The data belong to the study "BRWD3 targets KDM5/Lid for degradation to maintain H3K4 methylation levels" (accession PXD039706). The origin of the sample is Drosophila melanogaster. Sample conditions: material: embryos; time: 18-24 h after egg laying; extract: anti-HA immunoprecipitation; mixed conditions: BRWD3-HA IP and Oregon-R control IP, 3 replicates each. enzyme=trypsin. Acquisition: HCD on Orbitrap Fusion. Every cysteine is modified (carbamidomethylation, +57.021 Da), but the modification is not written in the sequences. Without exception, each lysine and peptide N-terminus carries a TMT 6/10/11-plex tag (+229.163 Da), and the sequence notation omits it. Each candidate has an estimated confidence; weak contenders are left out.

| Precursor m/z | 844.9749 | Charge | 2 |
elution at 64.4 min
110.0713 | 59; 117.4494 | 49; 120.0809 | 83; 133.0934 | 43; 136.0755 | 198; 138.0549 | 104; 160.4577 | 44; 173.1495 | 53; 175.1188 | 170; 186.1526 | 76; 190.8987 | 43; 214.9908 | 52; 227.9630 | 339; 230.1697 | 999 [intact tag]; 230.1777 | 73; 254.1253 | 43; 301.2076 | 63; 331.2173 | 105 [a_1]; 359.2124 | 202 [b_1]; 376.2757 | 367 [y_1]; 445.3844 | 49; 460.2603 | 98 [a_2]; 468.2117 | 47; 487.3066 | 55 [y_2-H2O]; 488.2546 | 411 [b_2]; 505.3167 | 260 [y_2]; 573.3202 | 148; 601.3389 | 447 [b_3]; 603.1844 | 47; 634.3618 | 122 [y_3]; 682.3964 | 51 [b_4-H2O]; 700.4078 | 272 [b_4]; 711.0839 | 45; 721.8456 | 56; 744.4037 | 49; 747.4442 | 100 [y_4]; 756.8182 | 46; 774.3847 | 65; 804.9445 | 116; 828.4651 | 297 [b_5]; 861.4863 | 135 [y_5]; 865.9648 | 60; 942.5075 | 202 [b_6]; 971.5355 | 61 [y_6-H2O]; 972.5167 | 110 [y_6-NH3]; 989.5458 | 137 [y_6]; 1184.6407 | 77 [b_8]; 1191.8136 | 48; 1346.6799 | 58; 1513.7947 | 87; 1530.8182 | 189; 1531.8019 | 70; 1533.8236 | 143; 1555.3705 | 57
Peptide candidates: {"EELVQNLEEK": "99%"}
Mods: only the fixed ones
Chemical formula: C68[13C]8H127N15[15N]2O25
Calculated mass: 1687.9398 Da
Precursor mass error: -2.7 ppm
Share of listed intensity explained: 61%
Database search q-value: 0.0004
Taxon: Drosophila melanogaster
Stretches of unproven order: none